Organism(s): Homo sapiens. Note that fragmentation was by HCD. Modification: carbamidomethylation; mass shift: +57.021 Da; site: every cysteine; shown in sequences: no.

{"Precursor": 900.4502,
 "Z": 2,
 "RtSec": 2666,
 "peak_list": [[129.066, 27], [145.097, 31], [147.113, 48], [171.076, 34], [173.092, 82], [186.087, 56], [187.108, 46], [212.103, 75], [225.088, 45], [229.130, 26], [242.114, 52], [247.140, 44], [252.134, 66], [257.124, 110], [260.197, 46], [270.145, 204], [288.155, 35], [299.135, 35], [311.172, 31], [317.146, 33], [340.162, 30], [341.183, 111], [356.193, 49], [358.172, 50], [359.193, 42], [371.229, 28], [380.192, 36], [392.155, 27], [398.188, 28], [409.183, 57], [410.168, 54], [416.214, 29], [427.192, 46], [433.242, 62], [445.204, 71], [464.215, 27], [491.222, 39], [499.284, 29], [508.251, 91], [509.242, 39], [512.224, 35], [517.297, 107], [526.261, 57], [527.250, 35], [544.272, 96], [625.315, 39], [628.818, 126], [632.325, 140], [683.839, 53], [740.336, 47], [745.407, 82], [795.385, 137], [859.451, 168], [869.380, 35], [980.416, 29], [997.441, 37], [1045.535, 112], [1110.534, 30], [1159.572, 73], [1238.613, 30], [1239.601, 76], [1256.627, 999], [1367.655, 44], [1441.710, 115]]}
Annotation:
mz,ion
147.113,y1
260.197,y2
517.297,y4
632.325,y5
745.407,y6
859.451,y7
1045.535,y8
1159.572,y9
1256.627,y10
628.818,y10^2+
1441.710,y12
187.108,b2
288.155,b3
359.193,b4
416.214,b5
544.272,b6
371.229,y3-NH3
499.284,y4-H2O
1238.613,y10-H2O
1239.601,y10-NH3
1367.655,y11-NH3
683.839,y11-H2O^2+
270.145,b3-H2O
341.183,b4-H2O
526.261,b6-H2O
527.250,b6-NH3
129.066,internal AG
145.097,internal TA-CO
173.092,internal TA
186.087,internal GQ
212.103,internal PN
257.124,internal AGQ
317.146,internal STAG
340.162,internal QPN
358.172,internal TAGQ
512.224,internal PNWN
740.336,internal PNWNLD
Proposed peptide: VSTAGQPNWNLDEQLK (0.99)
Modified residues: none
Calculated monoisotopic mass: 1798.8850 Da
Precursor mass error: +0.5 ppm
Bonds covered: 13 of 15
Protein: AT-rich interactive domain-containing protein 3B (ARID3B, Q8IVW6)
Protein positions: 168-183
Neutral mass: 1798.886 Da